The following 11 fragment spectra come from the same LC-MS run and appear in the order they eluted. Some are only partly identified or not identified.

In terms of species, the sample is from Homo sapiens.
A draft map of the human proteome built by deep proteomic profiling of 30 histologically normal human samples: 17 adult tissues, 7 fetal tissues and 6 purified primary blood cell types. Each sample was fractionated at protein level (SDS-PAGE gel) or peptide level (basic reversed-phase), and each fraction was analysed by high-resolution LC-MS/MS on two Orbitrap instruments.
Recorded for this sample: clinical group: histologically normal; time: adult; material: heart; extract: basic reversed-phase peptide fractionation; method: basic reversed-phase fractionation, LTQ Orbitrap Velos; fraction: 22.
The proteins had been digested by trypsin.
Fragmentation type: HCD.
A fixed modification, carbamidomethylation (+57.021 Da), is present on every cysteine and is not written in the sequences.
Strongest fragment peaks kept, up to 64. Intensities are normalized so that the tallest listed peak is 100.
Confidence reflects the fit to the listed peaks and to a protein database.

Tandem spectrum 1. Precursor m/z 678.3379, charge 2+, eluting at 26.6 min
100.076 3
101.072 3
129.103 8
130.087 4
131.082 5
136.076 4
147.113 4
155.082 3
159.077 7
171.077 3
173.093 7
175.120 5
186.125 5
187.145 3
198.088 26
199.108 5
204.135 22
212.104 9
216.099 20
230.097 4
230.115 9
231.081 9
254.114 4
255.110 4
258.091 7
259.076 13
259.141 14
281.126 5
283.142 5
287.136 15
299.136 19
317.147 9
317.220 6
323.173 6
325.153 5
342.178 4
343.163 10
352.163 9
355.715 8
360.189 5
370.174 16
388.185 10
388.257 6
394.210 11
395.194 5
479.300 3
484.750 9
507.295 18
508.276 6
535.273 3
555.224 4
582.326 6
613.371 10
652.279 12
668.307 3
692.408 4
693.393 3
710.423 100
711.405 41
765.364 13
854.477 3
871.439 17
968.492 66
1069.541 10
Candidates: {"ASGATPCPPQ[Deamidated]AIGK": "99%"}
Modified residues: deamidation on Q10 | Molecular formula: C57H94N16O20S | Calculated monoisotopic mass: 1354.6551 Da
Fragment annotation:
m/z 147.113: y1
m/z 204.135: y2
m/z 317.220: y3
m/z 388.257: y4
m/z 711.405: y7
m/z 871.439: y8
m/z 968.492: y9
m/z 484.750: y9++
m/z 1069.541: y10
m/z 535.273: y10++
m/z 159.077: b2
m/z 216.099: b3
m/z 287.136: b4
m/z 388.185: b5
m/z 129.103: y1-H2O
m/z 130.087: y1-NH3
m/z 186.125: y2-H2O
m/z 198.088: b3-H2O
m/z 370.174: b5-H2O
m/z 131.082: a2
m/z 259.141: a4
m/z 360.189: a5
m/z 155.082: internal AT-H2O
m/z 173.093: internal AT
m/z 199.108: internal TP
m/z 212.104: internal GAT-H2O
m/z 230.097: internal PC-CO
m/z 230.115: internal GAT
m/z 258.091: internal PC
m/z 317.147: internal SGAT
m/z 395.194: internal PPQ[Deamidated]A
m/z 508.276: internal PPQ[Deamidated]AI
m/z 652.279: internal PCPPQ[Deamidated]A

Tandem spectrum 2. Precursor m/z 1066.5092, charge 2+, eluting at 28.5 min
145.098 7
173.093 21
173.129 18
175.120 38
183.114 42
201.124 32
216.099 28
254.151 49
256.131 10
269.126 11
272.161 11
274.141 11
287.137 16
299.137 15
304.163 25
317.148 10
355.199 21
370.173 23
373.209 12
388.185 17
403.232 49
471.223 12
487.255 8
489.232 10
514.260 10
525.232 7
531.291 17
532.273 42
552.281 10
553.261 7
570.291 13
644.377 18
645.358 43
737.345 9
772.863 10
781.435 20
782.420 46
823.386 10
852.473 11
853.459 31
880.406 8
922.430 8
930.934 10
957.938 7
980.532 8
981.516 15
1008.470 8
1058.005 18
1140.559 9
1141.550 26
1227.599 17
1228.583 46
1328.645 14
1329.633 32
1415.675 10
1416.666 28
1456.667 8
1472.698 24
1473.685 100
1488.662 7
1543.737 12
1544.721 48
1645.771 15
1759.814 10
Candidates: {"VTATNTAGSTSCQ[Deamidated]AHLQVER": "55%", "VTATNTAGSTSCQAHLQ[Deamidated]VER": "40%"}
Too few site-determining ions to place the modification firmly.
Fragment annotation, assuming the first:
m/z 175.120: y1
m/z 304.163: y2
m/z 403.232: y3
m/z 531.291: y4
m/z 644.377: y5
m/z 781.435: y6
m/z 852.473: y7
m/z 981.516: y8
m/z 1141.550: y9
m/z 1228.583: y10
m/z 1329.633: y11
m/z 1416.666: y12
m/z 1473.685: y13
m/z 737.345: y13++
m/z 1544.721: y14
m/z 772.863: y14++
m/z 1645.771: y15
m/z 823.386: y15++
m/z 1759.814: y16
m/z 880.406: y16++
m/z 930.934: y17++
m/z 201.124: b2
m/z 272.161: b3
m/z 373.209: b4
m/z 487.255: b5
m/z 287.137: y2-NH3
m/z 514.260: y4-NH3
m/z 1456.667: y13-NH3
m/z 957.938: y18-NH3++
m/z 1008.470: y19-NH3++
m/z 183.114: b2-H2O
m/z 254.151: b3-H2O
m/z 355.199: b4-H2O
m/z 570.291: b6-H2O
m/z 173.129: a2
m/z 1058.005: precursor-NH3++
m/z 145.098: internal TA-CO
m/z 173.093: internal TA
m/z 216.099: internal TN
m/z 256.131: internal TAT-H2O
m/z 274.141: internal TAT
m/z 299.137: internal TNT-H2O
m/z 317.148: internal TNT
m/z 388.185: internal TATN

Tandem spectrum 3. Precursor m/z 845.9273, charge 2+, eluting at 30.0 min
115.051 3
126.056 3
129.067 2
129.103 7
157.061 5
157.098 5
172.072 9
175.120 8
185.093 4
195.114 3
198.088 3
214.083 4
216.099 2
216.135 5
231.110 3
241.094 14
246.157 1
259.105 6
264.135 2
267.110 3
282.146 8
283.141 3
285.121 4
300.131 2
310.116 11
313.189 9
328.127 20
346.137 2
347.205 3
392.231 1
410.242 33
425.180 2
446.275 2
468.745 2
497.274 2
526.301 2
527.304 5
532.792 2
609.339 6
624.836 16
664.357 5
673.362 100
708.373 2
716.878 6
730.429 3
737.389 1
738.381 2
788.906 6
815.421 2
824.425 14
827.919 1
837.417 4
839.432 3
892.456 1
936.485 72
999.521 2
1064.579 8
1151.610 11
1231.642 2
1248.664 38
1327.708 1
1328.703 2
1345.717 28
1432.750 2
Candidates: {"[Carbamyl]-AGSSPPSKPTEYVTAR": "99%"}
Modified residues: carbamylation on the N-terminus | Molecular formula: C72H115N21O26 | Calculated monoisotopic mass: 1689.8322 Da
Fragment annotation:
m/z 175.120: y1
m/z 246.157: y2
m/z 347.205: y3
m/z 446.275: y4
m/z 609.339: y5
m/z 738.381: y6
m/z 839.432: y7
m/z 936.485: y8
m/z 468.745: y8++
m/z 1064.579: y9
m/z 532.792: y9++
m/z 1151.610: y10
m/z 1248.664: y11
m/z 624.836: y11++
m/z 1345.717: y12
m/z 673.362: y12++
m/z 1432.750: y13
m/z 716.878: y13++
m/z 788.906: y15++
m/z 115.051: b1
m/z 172.072: b2
m/z 259.105: b3
m/z 346.137: b4
m/z 1231.642: y11-NH3
m/z 1327.708: y12-H2O
m/z 664.357: y12-H2O++
m/z 241.094: b3-H2O
m/z 328.127: b4-H2O
m/z 425.180: b5-H2O
m/z 231.110: a3
m/z 837.417: precursor-NH3++
m/z 157.098: internal SP-CO
m/z 185.093: internal SP
m/z 195.114: internal PP
m/z 216.135: internal SK
m/z 264.135: internal SPP-H2O
m/z 282.146: internal SPP
m/z 313.189: internal PSK
m/z 410.242: internal PPSK
m/z 1328.703: y12-H2O isotope

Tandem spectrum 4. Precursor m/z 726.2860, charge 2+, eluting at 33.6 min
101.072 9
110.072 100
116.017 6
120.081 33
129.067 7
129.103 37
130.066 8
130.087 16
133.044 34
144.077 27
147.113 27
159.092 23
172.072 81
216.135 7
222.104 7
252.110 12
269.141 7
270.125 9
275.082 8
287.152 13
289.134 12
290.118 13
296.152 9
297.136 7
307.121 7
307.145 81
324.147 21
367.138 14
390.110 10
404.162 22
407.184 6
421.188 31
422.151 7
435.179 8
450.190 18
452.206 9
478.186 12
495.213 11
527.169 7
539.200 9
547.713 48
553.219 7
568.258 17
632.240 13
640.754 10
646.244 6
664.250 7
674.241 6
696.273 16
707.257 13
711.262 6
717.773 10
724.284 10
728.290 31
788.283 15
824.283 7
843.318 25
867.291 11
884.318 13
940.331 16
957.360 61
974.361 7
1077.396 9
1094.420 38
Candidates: {"[Carbamyl]-QWHNDCFNCK": "99%"}
Modified residues: carbamylation on the N-terminus | Molecular formula: C60H82N20O19S2 | Calculated monoisotopic mass: 1450.5507 Da
Fragment annotation:
m/z 147.113: y1
m/z 307.145: y2
m/z 421.188: y3
m/z 568.258: y4
m/z 728.290: y5
m/z 843.318: y6
m/z 957.360: y7
m/z 1094.420: y8
m/z 547.713: y8++
m/z 640.754: y9++
m/z 172.072: b1
m/z 495.213: b3
m/z 724.284: b5
m/z 884.318: b6
m/z 129.103: y1-H2O
m/z 130.087: y1-NH3
m/z 289.134: y2-H2O
m/z 290.118: y2-NH3
m/z 404.162: y3-NH3
m/z 711.262: y5-NH3
m/z 940.331: y7-NH3
m/z 1077.396: y8-NH3
m/z 539.200: y8-NH3++
m/z 632.240: y9-NH3++
m/z 478.186: b3-NH3
m/z 707.257: b5-NH3
m/z 867.291: b6-NH3
m/z 144.077: a1
m/z 717.773: precursor-NH3++
m/z 252.110: internal HN
m/z 275.082: internal NC
m/z 296.152: internal WH-CO
m/z 324.147: internal WH
m/z 367.138: internal HND
m/z 390.110: internal NDC
m/z 422.151: internal CFN
m/z 527.169: internal HNDC
m/z 553.219: internal WHND
m/z 101.072: imm. Q
m/z 110.072: imm. H
m/z 120.081: imm. F
m/z 133.044: imm. C(cam)
m/z 159.092: imm. W

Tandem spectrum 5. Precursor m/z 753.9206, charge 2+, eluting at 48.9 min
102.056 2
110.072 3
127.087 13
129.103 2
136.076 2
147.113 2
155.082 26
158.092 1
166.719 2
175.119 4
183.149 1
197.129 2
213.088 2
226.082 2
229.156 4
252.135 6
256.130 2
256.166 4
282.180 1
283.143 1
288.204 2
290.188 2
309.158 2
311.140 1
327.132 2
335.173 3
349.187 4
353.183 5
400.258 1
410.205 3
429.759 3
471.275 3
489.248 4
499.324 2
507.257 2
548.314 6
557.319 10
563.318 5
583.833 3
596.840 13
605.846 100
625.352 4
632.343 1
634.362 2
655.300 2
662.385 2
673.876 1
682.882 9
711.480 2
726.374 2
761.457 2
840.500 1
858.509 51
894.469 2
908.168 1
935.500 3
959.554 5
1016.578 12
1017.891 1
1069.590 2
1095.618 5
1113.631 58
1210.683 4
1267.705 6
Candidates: {"[Carbamyl]-VPGPPGTPVVTLSSR": "99%"}
Modified residues: carbamylation on the N-terminus | Molecular formula: C66H111N19O21 | Calculated monoisotopic mass: 1505.8202 Da
Fragment annotation:
m/z 175.119: y1
m/z 349.187: y3
m/z 563.318: y5
m/z 662.385: y6
m/z 761.457: y7
m/z 858.509: y8
m/z 429.759: y8++
m/z 959.554: y9
m/z 1016.578: y10
m/z 1113.631: y11
m/z 557.319: y11++
m/z 1210.683: y12
m/z 605.846: y12++
m/z 1267.705: y13
m/z 634.362: y13++
m/z 682.882: y14++
m/z 158.092: y1-NH3
m/z 840.500: y8-H2O
m/z 471.275: y9-H2O++
m/z 1095.618: y11-H2O
m/z 548.314: y11-H2O++
m/z 596.840: y12-H2O++
m/z 625.352: y13-H2O++
m/z 673.876: y14-H2O++
m/z 127.087: internal PG-CO
m/z 155.082: internal PG
m/z 197.129: internal PV
m/z 252.135: internal PGP
m/z 256.130: internal PGT
m/z 309.158: internal GPPG
m/z 353.183: internal PPGT
m/z 507.257: internal PGPPGT

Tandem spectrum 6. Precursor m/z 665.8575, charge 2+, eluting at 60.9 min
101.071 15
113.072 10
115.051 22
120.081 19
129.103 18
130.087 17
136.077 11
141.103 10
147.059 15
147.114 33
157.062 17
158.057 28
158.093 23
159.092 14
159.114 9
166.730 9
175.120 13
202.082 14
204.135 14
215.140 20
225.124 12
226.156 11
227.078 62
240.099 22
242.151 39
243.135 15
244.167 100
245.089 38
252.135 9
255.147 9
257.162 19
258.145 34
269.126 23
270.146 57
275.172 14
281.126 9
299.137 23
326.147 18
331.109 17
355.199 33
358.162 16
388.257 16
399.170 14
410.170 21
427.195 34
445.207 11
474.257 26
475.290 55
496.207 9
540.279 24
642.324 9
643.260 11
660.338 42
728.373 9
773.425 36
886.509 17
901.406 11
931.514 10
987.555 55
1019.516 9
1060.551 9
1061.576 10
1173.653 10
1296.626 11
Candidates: {"[Carbamyl]-NSVTLIWTEPK": "99%"}
Modified residues: carbamylation on the N-terminus | Molecular formula: C60H95N15O19 | Calculated monoisotopic mass: 1329.6929 Da
Fragment annotation:
m/z 147.114: y1
m/z 244.167: y2
m/z 474.257: y4
m/z 660.338: y5
m/z 773.425: y6
m/z 886.509: y7
m/z 987.555: y8
m/z 1173.653: y10
m/z 158.057: b1
m/z 245.089: b2
m/z 445.207: b4
m/z 129.103: y1-H2O
m/z 130.087: y1-NH3
m/z 226.156: y2-H2O
m/z 355.199: y3-H2O
m/z 642.324: y5-H2O
m/z 227.078: b2-H2O
m/z 326.147: b3-H2O
m/z 427.195: b4-H2O
m/z 540.279: b5-H2O
m/z 215.140: internal TL
m/z 159.092: imm. W

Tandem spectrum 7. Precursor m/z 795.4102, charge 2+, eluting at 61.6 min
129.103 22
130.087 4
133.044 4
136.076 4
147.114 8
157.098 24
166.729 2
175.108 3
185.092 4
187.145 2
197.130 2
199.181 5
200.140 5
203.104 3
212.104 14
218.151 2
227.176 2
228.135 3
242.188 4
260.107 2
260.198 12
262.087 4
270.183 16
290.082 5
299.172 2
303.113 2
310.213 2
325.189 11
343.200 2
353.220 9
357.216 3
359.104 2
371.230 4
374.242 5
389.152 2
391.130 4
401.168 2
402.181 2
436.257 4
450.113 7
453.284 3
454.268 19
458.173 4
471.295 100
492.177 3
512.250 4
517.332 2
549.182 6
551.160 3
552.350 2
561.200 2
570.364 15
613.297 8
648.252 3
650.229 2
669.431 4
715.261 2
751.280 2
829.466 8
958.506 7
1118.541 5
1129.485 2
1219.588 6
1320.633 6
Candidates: {"[Carbamyl]-LITTCECVVPNLK": "99%"}
Modified residues: carbamylation on the N-terminus | Molecular formula: C67H116N18O22S2 | Calculated monoisotopic mass: 1588.7953 Da
Fragment annotation:
m/z 147.114: y1
m/z 260.198: y2
m/z 374.242: y3
m/z 471.295: y4
m/z 570.364: y5
m/z 669.431: y6
m/z 829.466: y7
m/z 958.506: y8
m/z 1118.541: y9
m/z 1219.588: y10
m/z 1320.633: y11
m/z 157.098: b1
m/z 270.183: b2
m/z 371.230: b3
m/z 130.087: y1-NH3
m/z 357.216: y3-NH3
m/z 453.284: y4-H2O
m/z 353.220: b3-H2O
m/z 454.268: b4-H2O
m/z 129.103: a1
m/z 242.188: a2
m/z 175.108: internal TT-CO
m/z 185.092: internal TT-H2O
m/z 197.130: internal VP
m/z 200.140: internal NL-CO
m/z 203.104: internal TT
m/z 212.104: internal PN
m/z 228.135: internal NL
m/z 260.107: internal CV
m/z 262.087: internal TC
m/z 290.082: internal CE
m/z 325.189: internal PNL
m/z 389.152: internal ECV
m/z 391.130: internal TCE
m/z 450.113: internal CEC
m/z 492.177: internal TTCE
m/z 549.182: internal CECV
m/z 551.160: internal TCEC
m/z 133.044: imm. C(cam)

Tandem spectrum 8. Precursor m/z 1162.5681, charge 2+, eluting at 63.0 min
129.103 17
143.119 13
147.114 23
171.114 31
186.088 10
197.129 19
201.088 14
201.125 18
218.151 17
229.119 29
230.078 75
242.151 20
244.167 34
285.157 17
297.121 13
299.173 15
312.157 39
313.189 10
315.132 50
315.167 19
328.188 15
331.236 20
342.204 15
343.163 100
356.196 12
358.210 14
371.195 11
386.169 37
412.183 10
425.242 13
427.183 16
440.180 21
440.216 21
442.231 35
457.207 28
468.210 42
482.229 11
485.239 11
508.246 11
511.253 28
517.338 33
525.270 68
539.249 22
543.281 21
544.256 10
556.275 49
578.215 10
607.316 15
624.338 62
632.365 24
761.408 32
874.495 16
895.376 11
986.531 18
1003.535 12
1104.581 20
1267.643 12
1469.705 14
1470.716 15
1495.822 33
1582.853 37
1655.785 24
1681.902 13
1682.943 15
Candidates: {"VAAENAIGQ[Deamidated]SDYTEIEDSVLAK": "98%"}
Modified residues: deamidation on Q9 | Molecular formula: C99H158N24O40 | Calculated monoisotopic mass: 2323.1067 Da
Fragment annotation:
m/z 147.114: y1
m/z 218.151: y2
m/z 331.236: y3
m/z 517.338: y5
m/z 632.365: y6
m/z 761.408: y7
m/z 874.495: y8
m/z 1003.535: y9
m/z 1104.581: y10
m/z 1267.643: y11
m/z 1469.705: y13
m/z 1655.785: y15
m/z 171.114: b2
m/z 242.151: b3
m/z 371.195: b4
m/z 485.239: b5
m/z 556.275: b6
m/z 129.103: y1-H2O
m/z 201.125: y2-NH3
m/z 468.210: b5-NH3
m/z 539.249: b6-NH3
m/z 143.119: a2
m/z 297.121: internal AEN-H2O
m/z 299.173: internal NAI
m/z 315.132: internal AEN
m/z 356.196: internal NAIG
m/z 386.169: internal AAEN
m/z 1470.716: y13 isotope

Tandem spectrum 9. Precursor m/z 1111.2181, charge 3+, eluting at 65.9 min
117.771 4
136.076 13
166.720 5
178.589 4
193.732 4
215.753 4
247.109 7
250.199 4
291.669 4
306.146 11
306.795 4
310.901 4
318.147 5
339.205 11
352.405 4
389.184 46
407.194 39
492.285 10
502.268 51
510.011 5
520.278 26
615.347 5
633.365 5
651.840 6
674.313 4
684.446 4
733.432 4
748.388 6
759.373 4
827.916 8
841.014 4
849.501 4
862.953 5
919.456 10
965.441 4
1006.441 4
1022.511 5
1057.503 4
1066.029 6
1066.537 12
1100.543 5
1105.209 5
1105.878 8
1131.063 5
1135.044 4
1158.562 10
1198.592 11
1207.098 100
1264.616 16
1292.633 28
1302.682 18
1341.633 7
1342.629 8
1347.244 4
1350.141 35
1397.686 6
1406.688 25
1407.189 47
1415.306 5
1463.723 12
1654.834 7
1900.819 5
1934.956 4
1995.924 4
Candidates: {"AAYTIIN[Deamidated]GNPGQSFEIHTNPQTNEGMLSVVK": "90%"}
Modified residues: deamidation on N7 | Molecular formula: C145H227N39O49S | Calculated monoisotopic mass: 3330.6191 Da
Fragment annotation:
m/z 733.432: y7
m/z 1302.682: y12
m/z 651.840: y12++
m/z 1654.834: y15
m/z 827.916: y15++
m/z 1022.511: y18++
m/z 1066.029: y19++
m/z 1158.562: y21++
m/z 1207.098: y22++
m/z 1292.633: y24++
m/z 1350.141: y25++
m/z 1406.688: y26++
m/z 306.146: b3
m/z 407.194: b4
m/z 520.278: b5
m/z 633.365: b6
m/z 748.388: b7
m/z 919.456: b9
m/z 1057.503: y19-NH3++
m/z 1198.592: y22-NH3++
m/z 1341.633: y25-NH3++
m/z 1397.686: y26-H2O++
m/z 389.184: b4-H2O
m/z 502.268: b5-H2O
m/z 615.347: b6-H2O
m/z 492.285: a5
m/z 1105.209: precursor-H2O+++
m/z 136.076: imm. Y
m/z 1066.537: y19++ isotope
m/z 1407.189: y26++ isotope

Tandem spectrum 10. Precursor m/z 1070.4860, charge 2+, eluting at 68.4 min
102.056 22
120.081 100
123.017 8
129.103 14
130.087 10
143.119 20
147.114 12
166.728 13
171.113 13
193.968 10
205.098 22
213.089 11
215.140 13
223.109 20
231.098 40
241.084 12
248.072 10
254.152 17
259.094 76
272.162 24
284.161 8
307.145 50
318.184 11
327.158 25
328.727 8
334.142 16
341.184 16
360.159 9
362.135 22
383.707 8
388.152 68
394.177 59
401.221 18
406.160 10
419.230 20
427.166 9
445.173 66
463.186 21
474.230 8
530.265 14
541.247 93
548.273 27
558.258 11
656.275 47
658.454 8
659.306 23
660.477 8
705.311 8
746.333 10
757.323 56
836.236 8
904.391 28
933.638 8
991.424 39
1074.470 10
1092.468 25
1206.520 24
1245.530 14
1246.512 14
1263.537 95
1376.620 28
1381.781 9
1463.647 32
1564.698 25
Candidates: {"EEFGLTSLGNTSFTDFSCK": "99%"}
Modified residues: only the fixed ones | Molecular formula: C93H138N22O34S | Calculated monoisotopic mass: 2138.9467 Da
Fragment annotation:
m/z 147.114: y1
m/z 307.145: y2
m/z 394.177: y3
m/z 541.247: y4
m/z 656.275: y5
m/z 757.323: y6
m/z 904.391: y7
m/z 991.424: y8
m/z 1092.468: y9
m/z 1206.520: y10
m/z 1263.537: y11
m/z 1376.620: y12
m/z 1463.647: y13
m/z 1564.698: y14
m/z 259.094: b2
m/z 406.160: b3
m/z 463.186: b4
m/z 129.103: y1-H2O
m/z 130.087: y1-NH3
m/z 1074.470: y9-H2O
m/z 1245.530: y11-H2O
m/z 1246.512: y11-NH3
m/z 241.084: b2-H2O
m/z 388.152: b3-H2O
m/z 445.173: b4-H2O
m/z 558.258: b5-H2O
m/z 659.306: b6-H2O
m/z 746.333: b7-H2O
m/z 102.056: a1
m/z 231.098: a2
m/z 143.119: internal GL-CO
m/z 171.113: internal GL
m/z 205.098: internal FG
m/z 215.140: internal LT
m/z 248.072: internal SC
m/z 254.152: internal GLT-H2O
m/z 272.162: internal GLT
m/z 318.184: internal FGL
m/z 334.142: internal EFG
m/z 419.230: internal FGLT
m/z 120.081: imm. F

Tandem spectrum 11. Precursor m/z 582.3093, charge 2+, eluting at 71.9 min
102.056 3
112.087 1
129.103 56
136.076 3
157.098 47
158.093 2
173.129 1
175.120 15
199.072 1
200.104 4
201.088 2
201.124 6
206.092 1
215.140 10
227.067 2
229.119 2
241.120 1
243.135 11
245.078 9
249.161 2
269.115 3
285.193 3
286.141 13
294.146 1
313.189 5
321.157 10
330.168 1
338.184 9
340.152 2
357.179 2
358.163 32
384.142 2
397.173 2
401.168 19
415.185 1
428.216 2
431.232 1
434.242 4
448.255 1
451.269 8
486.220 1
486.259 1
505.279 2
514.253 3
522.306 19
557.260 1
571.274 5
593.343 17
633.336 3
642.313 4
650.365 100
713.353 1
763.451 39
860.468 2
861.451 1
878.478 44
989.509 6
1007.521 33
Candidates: {"[Carbamyl]-LEDLGAALYR": "99%"}
Modified residues: carbamylation on the N-terminus | Molecular formula: C51H82N14O17 | Calculated monoisotopic mass: 1162.5982 Da
Fragment annotation:
m/z 175.120: y1
m/z 338.184: y2
m/z 451.269: y3
m/z 522.306: y4
m/z 593.343: y5
m/z 650.365: y6
m/z 763.451: y7
m/z 878.478: y8
m/z 1007.521: y9
m/z 157.098: b1
m/z 286.141: b2
m/z 401.168: b3
m/z 514.253: b4
m/z 571.274: b5
m/z 642.313: b6
m/z 713.353: b7
m/z 158.093: y1-NH3
m/z 321.157: y2-NH3
m/z 434.242: y3-NH3
m/z 505.279: y4-NH3
m/z 633.336: y6-NH3
m/z 860.468: y8-H2O
m/z 861.451: y8-NH3
m/z 431.232: y8-NH3++
m/z 129.103: a1
m/z 486.259: a4
m/z 200.104: internal GAA
m/z 201.124: internal DL-CO
m/z 227.067: internal ED-H2O
m/z 229.119: internal DL
m/z 245.078: internal ED
m/z 313.189: internal LGAA
m/z 340.152: internal EDL-H2O
m/z 357.179: internal DLGA
m/z 358.163: internal EDL
m/z 415.185: internal EDLG
m/z 102.056: imm. E
m/z 112.087: imm. R-NH3
m/z 136.076: imm. Y